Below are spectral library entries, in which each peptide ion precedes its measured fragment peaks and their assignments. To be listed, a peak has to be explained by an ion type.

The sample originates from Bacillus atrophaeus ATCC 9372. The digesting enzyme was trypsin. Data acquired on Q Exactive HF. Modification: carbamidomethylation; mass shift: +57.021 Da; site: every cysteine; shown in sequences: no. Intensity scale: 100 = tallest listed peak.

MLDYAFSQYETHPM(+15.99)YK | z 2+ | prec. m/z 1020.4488
(554.263, 100) y4|(360.159, 76) b3|(350.134, 60) int. DYA|(1446.610, 49) y11|(1299.548, 44) y10|(217.138, 41) a2|(490.265, 39) y4-CH4SO|(1235.552, 37) y10-CH4SO|(1084.476, 34) y8|(594.253, 26) b5
(1517.646, 20) y12|(245.131, 19) b2|(691.317, 18) y5|(235.107, 16) int. YA
Match confidence: 99%